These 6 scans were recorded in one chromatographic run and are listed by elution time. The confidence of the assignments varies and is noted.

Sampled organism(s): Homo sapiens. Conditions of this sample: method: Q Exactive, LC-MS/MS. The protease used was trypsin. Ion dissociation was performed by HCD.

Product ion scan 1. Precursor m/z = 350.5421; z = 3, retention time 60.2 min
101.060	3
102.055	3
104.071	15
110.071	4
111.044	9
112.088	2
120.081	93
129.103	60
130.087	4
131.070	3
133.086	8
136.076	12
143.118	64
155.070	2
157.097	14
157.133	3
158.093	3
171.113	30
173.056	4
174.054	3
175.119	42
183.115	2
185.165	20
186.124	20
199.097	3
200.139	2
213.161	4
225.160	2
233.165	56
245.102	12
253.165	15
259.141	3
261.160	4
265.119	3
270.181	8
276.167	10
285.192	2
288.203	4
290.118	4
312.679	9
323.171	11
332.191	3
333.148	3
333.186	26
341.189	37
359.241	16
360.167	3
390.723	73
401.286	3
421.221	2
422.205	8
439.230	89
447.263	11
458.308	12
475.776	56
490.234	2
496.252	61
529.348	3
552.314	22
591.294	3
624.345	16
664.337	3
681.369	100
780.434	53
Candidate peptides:
1. VGIVGKYGTR [secure, 99%]
Calculated monoisotopic mass: 1048.6029 Da
Protein match: Large ribosomal subunit protein eL43 (RPL37A, P61513)
Organism: Homo sapiens
Matched peaks: y1 +R = 175.119, y2 +T = 276.167, y3 +G = 333.186, y4 +Y = 496.252, y5 +K = 624.345, y5^2 = 312.679, y6 +G = 681.369, y6^2 = 341.189, y7 +V = 780.434, y7^2 = 390.723, y8^2 +I = 447.263, y9^2 +G = 475.776, b2 +VG = 157.097, b3 +I = 270.181, y1-NH3 = 158.093, y2-NH3 = 259.141, y6-NH3 = 664.337, a2 = 129.103, internal GI-CO = 143.118, internal GI = 171.113, internal IV-CO = 185.165, internal GK = 186.124, internal IV = 213.161, internal VGK = 285.192, Imm-R-NH3 = 112.088, Imm-Y = 136.076

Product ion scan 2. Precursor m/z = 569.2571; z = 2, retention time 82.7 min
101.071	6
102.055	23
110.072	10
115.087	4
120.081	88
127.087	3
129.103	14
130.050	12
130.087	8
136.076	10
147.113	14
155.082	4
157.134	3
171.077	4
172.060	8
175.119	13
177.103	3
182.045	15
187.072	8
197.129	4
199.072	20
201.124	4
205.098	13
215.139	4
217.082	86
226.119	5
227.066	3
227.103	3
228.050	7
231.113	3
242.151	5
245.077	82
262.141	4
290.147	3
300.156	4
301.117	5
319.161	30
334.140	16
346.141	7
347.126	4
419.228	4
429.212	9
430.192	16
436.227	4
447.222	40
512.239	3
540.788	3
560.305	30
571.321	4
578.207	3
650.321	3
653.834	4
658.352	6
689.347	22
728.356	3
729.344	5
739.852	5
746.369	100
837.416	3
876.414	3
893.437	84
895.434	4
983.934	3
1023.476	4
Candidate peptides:
1. N(deam)EFGEIQGDK [secure, 99%]
Calculated monoisotopic mass: 1136.4986 Da
Protein match: Protein-glutamine gamma-glutamyltransferase 2 (TGM2, P21980)
Organism: Homo sapiens
Matched peaks: y1 +K = 147.113, y2 +D = 262.141, y3 +G = 319.161, y4 +Q = 447.222, y5 +I = 560.305, y6 +E = 689.347, y7 +G = 746.369, y8 +F = 893.437, b2 +N(deam)E = 245.077, b5 +FGE = 578.207, y1-H2O = 129.103, y1-NH3 = 130.087, y4-H2O = 429.212, y4-NH3 = 430.192, y7-H2O = 728.356, y7-NH3 = 729.344, y8-NH3 = 876.414, b2-H2O = 227.066, b2-NH3 = 228.050, a2 = 217.082, internal FG-CO = 177.103, internal GE = 187.072, internal FG = 205.098, internal IQ = 242.151, internal GEI = 300.156, internal QGD = 301.117, internal EFG = 334.140, Imm-Q = 101.071, Imm-E = 102.055, Imm-F = 120.081

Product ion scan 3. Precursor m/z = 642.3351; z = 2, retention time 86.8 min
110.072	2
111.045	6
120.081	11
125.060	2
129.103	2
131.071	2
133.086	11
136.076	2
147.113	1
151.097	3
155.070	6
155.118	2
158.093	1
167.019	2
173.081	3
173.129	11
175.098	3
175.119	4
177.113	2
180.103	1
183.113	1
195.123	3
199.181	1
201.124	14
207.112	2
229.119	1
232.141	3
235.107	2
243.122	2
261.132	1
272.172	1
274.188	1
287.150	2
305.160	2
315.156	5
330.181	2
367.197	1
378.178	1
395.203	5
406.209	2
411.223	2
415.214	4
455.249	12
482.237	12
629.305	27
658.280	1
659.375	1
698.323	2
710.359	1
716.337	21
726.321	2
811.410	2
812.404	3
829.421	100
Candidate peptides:
1. (carb)-PWKLSFSYGR [probable, 90%]
Calculated monoisotopic mass: 1282.6459 Da
Protein match: Fructose-bisphosphate aldolase B (ALDOB, P05062)
Organism: Homo sapiens
Matched peaks: y1 +R = 175.119, y2 +G = 232.141, y3 +Y = 395.203, y4 +S = 482.237, y5 +F = 629.305, y5^2 = 315.156, y6 +S = 716.337, y7 +L = 829.421, y7^2 = 415.214, y1-NH3 = 158.093, y3-NH3 = 378.178, y6-H2O = 698.323, y7-H2O = 811.410, y7-H2O^2 = 406.209, internal LS-CO = 173.129, internal LS-H2O = 183.113, internal LS = 201.124, internal SF-CO = 207.112, internal SF = 235.107, Imm-F = 120.081, Imm-Y = 136.076

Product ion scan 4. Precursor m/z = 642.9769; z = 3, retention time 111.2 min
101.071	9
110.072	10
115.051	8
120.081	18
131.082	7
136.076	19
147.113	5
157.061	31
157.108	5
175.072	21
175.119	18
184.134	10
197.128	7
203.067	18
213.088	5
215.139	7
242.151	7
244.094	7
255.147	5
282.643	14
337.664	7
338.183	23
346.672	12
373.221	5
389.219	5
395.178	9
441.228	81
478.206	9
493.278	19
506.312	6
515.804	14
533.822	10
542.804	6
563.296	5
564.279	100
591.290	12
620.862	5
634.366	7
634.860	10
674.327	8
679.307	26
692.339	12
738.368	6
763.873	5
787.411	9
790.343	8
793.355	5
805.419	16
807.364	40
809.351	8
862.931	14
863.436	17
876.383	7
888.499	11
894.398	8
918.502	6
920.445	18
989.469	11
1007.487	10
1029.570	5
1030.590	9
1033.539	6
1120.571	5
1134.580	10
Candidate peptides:
1. SDPN(deam)QHLTIIQDPEYR [uncertain, 60%]
2. SDPNQ(deam)HLTIIQDPEYR [uncertain, 40%]
Too few site-determining ions to place the modification firmly.
Protein match: Glycogen debranching enzyme (AGL, P35573)
Organism: Homo sapiens
Matched peaks for the leading candidate: y1 +R = 175.119, y2 +Y = 338.183, y4 +PE = 564.279, y4^2 = 282.643, y5 +D = 679.307, y6 +Q = 807.364, y7 +I = 920.445, y8 +I = 1033.539, y9 +T = 1134.580, y14^2 = 862.931, b2 +SD = 203.067, b7 = 793.355, b8 +T = 894.398, b9 +I = 1007.487, b10 +I = 1120.571, y1-H2O = 157.108, y6-NH3 = 790.343, y6-H2O^2 = 395.178, b8-H2O = 876.383, b9-H2O = 989.469, a2 = 175.072, internal LT-H2O = 197.128, internal DP = 213.088, internal LT = 215.139, internal IQ = 242.151, internal N(deam)Q = 244.094, internal PN(deam)QH = 478.206, internal PN(deam)QHL = 591.290, internal PN(deam)QHLT = 692.339, Imm-Q = 101.071, Imm-H = 110.072, Imm-Y = 136.076, y14^2 13C = 863.436

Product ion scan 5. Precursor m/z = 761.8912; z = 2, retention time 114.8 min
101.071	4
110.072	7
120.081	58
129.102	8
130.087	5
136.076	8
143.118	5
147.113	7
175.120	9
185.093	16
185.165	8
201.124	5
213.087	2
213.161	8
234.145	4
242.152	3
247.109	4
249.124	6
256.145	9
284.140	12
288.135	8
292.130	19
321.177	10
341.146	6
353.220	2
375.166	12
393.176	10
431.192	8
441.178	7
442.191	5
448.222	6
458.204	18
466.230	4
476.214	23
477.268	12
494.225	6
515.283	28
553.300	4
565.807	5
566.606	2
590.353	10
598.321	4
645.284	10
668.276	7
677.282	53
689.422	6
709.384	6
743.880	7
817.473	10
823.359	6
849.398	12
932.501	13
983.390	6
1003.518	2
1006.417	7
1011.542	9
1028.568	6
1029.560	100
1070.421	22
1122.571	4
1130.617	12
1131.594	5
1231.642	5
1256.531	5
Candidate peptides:
1. SGFTTPN(deam)QVLGVSSK [probable, 95%]
Calculated monoisotopic mass: 1521.7675 Da
Protein match: Microsomal triglyceride transfer protein large subunit (MTTP, P55157)
Organism: Homo sapiens
Matched peaks: y1 +K = 147.113, y2 +S = 234.145, y3 +S = 321.177, y5 +GV = 477.268, y6 +L = 590.353, y7 +V = 689.422, y8 +Q = 817.473, y9 +N(deam) = 932.501, y10 +P = 1029.560, y10^2 = 515.283, y11 +T = 1130.617, y11^2 = 565.807, y12 +T = 1231.642, b3 +SGF = 292.130, b4 +T = 393.176, b5 +T = 494.225, y1-H2O = 129.102, y1-NH3 = 130.087, y10-H2O = 1011.542, b4-H2O = 375.166, b5-H2O = 476.214, a5 = 466.230, internal PN(deam)-CO = 185.093, internal VL-CO = 185.165, internal PN(deam) = 213.087, internal VL = 213.161, internal FT = 249.124, internal PN(deam)Q = 341.146, internal TPN(deam)Q = 442.191, internal PN(deam)QVL = 553.300, Imm-Q = 101.071, Imm-F = 120.081

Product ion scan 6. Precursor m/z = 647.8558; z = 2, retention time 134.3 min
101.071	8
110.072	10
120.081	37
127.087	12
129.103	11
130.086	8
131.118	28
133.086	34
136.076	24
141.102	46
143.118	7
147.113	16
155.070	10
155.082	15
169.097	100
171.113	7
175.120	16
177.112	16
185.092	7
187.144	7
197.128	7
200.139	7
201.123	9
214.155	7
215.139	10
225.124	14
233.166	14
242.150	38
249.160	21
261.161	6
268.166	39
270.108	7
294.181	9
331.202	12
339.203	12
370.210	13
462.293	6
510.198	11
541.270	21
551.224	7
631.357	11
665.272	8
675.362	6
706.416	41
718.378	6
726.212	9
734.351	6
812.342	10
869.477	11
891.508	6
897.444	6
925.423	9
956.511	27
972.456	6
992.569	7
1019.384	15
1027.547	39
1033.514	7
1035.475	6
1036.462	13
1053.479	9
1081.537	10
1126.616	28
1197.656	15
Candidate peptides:
1. PAVASYPFTTLK [secure, 99%]
Calculated monoisotopic mass: 1293.6969 Da
Protein match: Mitochondrial ribosome-associated GTPase 2 (MTG2, Q9H4K7)
Organism: Homo sapiens
Matched peaks: y1 +K = 147.113, y4 +TTL = 462.293, y6 +PF = 706.416, y7 +Y = 869.477, y8 +S = 956.511, y9 +A = 1027.547, y10 +V = 1126.616, y11 +A = 1197.656, b2 +PA = 169.097, b3 +V = 268.166, b4 +A = 339.203, y1-H2O = 129.103, y1-NH3 = 130.086, a2 = 141.102, internal AV-CO = 143.118, internal AV = 171.113, internal TL-CO = 187.144, internal TL-H2O = 197.128, internal TL = 215.139, internal AVA = 242.150, Imm-F = 120.081, Imm-Y = 136.076